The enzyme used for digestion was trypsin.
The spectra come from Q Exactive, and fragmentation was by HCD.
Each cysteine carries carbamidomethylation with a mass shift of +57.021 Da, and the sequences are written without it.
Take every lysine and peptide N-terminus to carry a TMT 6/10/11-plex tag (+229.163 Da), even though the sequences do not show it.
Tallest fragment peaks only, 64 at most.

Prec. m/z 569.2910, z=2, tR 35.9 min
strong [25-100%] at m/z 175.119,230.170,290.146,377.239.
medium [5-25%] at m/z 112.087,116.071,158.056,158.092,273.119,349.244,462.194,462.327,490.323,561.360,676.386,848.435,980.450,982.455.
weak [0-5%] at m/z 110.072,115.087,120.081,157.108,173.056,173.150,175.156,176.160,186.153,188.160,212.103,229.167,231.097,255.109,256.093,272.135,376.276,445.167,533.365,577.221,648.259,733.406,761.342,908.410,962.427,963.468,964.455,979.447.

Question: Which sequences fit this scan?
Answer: FLADGN[+0.9840]DR
How sure: 99%
Close rivals: none found

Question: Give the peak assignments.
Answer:
* 112.087 = imm R-NH3
* 120.081 = imm F
* 157.108 = y1-H2O+
* 158.092 = y1-NH3+
* 173.056 = DG internal
* 175.119 = y1+
* 230.170 = whole tag
* 272.135 = y2-H2O+
* 273.119 = y2-NH3+
* 290.146 = y2+
* 349.244 = a1+
* 377.239 = b1+
* 445.167 = y4-NH3+
* 462.194 = y4+
* 462.327 = a2+
* 490.323 = b2+
* 533.365 = a3+
* 561.360 = b3+
* 577.221 = y5+
* 648.259 = y6+
* 676.386 = b4+
* 733.406 = b5+
* 761.342 = y7+
* 848.435 = b6+
* 963.468 = b7+

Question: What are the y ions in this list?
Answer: y1, y2, y4, y5, y6 and y7.

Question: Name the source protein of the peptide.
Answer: Protein unc-45 homolog B (Unc45b, Q8CGY6), residues 798 to 805.

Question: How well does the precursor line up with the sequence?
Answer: Error +0.8 ppm vs. calculated m/z 569.2905.